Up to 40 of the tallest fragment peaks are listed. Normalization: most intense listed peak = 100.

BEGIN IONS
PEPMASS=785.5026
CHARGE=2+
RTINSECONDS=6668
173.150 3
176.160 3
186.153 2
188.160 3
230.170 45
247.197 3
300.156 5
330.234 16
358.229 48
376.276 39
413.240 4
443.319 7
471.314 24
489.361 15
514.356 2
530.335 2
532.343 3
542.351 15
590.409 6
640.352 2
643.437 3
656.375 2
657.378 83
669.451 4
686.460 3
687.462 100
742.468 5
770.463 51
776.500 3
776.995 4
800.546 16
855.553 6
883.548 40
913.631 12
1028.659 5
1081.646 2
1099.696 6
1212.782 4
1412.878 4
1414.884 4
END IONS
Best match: [TMT6plex]-QLADLLPTIK[TMT6plex] (99%)
Calculated monoisotopic mass: 1568.9907 Da; Precursor mass error: -0.0 ppm; Share of listed intensity explained: 94%; Backbone bonds with an ion: 9 of 9; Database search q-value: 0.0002; Order taken from the database: none
Ions assigned: 376.276 y1, 489.361 y2, 590.409 y3, 687.462 y4, 800.546 y5, 913.631 y6, 1028.659 y7, 1099.696 y8, 1212.782 y9, 358.229 b1, 471.314 b2, 542.351 b3, 657.378 b4, 770.463 b5, 883.548 b6, 1081.646 b8, 669.451 y4-H2O, 640.352 b4-NH3, 330.234 a1, 443.319 a2, 514.356 a3, 742.468 a5, 855.553 a6, 776.500 parent-H2O(2+), 776.995 parent-NH3(2+), 300.156 LAD internal, 413.240 LADL internal, 230.170 cleaved tag

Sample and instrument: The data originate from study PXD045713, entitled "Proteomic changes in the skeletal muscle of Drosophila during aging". The sample material stems from Drosophila melanogaster. The sample: run type: fraction series; strain: w1118; material: thorax (skeletal muscle), male; mixed conditions: age 1 week and 8 weeks; fraction: 11. Digestion protease: trypsin. Fragmentation was carried out by HCD, with Orbitrap Fusion as the instrument.